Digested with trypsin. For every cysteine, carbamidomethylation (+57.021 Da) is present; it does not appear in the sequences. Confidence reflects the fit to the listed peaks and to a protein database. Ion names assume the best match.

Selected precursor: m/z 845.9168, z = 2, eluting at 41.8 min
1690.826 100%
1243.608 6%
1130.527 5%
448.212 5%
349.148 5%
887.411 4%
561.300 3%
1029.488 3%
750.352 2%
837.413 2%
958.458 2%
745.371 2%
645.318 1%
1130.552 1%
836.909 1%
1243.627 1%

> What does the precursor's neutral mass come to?
The value is 1689.819 Da, the product of (m/z − 1.00728) and 2.

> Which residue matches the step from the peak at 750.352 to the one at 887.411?
That is a gap of 137.059, so it matches histidine (H) (residue mass 137.059).

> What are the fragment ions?
y6 750.352, y7 +H 887.411, y8 +A 958.458, y9 +A 1029.488, y10 +T 1130.527, y11 +L 1243.627, y13++ +FV 745.371, b3 +SNF 349.148, b4 +V 448.212, b5 +L 561.300, b6-NH3 645.318, parent-H2O++ 836.909, parent-NH3++ 837.413, parent 1690.826

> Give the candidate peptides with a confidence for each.
SNFVLTAAHCISNTR
Confidence: secure
Alternative assignments: n/a

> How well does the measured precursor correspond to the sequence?
The m/z should be 845.9201 in theory, so the error is -3.9 ppm.

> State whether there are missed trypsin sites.
There are none.

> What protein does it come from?
Chymotrypsin-C (CTRC, Q99895, Homo sapiens), residues 66 to 80.

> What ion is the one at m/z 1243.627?
m/z 1243.627: y11, the last 11 residues (LTAAHCISNTR), charge 1+.